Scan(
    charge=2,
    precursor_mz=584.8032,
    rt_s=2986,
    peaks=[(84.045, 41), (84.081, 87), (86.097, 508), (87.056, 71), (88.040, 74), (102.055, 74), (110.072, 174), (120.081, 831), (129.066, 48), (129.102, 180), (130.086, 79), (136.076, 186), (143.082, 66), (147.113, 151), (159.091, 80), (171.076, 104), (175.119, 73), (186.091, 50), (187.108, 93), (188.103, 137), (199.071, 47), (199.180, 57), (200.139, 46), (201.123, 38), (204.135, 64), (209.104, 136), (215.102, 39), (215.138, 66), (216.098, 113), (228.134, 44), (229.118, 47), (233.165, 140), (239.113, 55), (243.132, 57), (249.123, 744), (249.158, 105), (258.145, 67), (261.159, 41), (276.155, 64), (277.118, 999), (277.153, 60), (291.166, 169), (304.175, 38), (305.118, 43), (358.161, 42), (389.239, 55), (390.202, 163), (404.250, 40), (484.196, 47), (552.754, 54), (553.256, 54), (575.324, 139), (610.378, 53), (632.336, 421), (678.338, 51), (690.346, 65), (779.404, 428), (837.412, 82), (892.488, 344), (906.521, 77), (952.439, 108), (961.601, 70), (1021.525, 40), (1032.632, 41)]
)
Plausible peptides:
- FELFGGNISGK [99%]
Formula: C54H81N13O16
Calculated monoisotopic mass: 1167.5924 Da
Precursor error: -0.5 ppm
Explained intensity: 69%
Neutral mass: 1167.592 Da
Fragment assignments: y1 at 147.11, y2 at 204.14, y3 at 291.17, y4 at 404.25, y7 at 632.34, y8 at 779.40, y9 at 892.49, y10 at 1021.53, b2 at 277.12, b3 at 390.20, y1-H2O at 129.10, y1-NH3 at 130.09, y2-NH3 at 187.11, a2 at 249.12, NI-CO internal at 200.14, IS internal at 201.12, EL-CO internal at 215.14, NI internal at 228.13, LF-CO internal at 233.17, EL internal at 243.13, ISG internal at 258.15, LF internal at 261.16, E-H2O immonium at 84.05, K-NH3 immonium at 84.08, L/I immonium at 86.10, N immonium at 87.06, E immonium at 102.06, F immonium at 120.08
Probable second peptide in the scan: NTDFDWLEK/2 at m/z 584.27, with b2 at 216.10, y2 at 276.16, y3 at 389.24, y5 at 690.35, y6 at 837.41, y7 at 952.44

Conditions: Derived from Psylliodes chrysocephalus. Proteolysis was carried out with trypsin. Tandem mass spectra were obtained on Q Exactive by means of HCD fragmentation.